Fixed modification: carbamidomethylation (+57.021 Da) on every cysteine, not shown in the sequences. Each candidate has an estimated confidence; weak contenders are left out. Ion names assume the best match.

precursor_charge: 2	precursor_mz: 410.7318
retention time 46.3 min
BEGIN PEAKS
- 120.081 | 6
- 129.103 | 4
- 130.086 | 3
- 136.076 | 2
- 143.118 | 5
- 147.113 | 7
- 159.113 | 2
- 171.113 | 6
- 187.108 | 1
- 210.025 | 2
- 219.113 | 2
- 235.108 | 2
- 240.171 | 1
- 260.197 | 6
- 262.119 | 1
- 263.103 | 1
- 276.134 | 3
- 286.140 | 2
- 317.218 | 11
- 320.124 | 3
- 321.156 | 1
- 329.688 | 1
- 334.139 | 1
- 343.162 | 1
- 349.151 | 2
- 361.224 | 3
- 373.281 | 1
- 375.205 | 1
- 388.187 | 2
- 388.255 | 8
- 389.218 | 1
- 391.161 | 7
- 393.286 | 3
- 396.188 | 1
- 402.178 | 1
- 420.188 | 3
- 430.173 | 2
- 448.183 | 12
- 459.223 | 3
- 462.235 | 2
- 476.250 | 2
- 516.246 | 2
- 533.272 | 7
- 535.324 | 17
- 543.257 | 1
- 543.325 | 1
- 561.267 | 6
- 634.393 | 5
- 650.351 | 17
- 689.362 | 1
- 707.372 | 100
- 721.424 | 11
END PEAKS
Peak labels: y1 = 147.11 | y2 = 260.20 | y3 = 317.22 | y4 = 388.26 | y5 = 535.32 | y6 = 650.35 | y7 = 707.37 | b2 = 171.11 | b3 = 286.14 | b6 = 561.27 | y1-H2O = 129.10 | y1-NH3 = 130.09 | y7-H2O = 689.36 | b6-H2O = 543.26 | a2 = 143.12 | a6 = 533.27 | int(FA) = 219.11 | int(DF-CO) = 235.11 | int(DF) = 263.10 | int(FAG) = 276.13 | int(GDF) = 320.12 | int(DFA) = 334.14 | int(FAGI) = 389.22 | int(GDFA) = 391.16 | immonium F = 120.08
Sequences that fit: {"IGDFAGIK": "99%"}
Backbone bonds with an ion: 7 of 7
Observed mass: 819.449 Da

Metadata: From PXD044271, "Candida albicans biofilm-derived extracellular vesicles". Sample organism: Candida albicans. Proteomic identification of proteins carried by extracellular vesicles isolated from 48-h biofilms of Candida albicans, used to study the vesicles' roles in caspofungin tolerance, biofilm detachment and proteolytic activity. The deposited run covers vesicles from strain SC5314. Experimental condition: strain: SC5314; material: biofilm-derived extracellular vesicles; medium: RPMI 1640 with HEPES; time: 48 h biofilm growth. The protein sample was treated with trypsin for digestion. The instrument used was Q Exactive HF.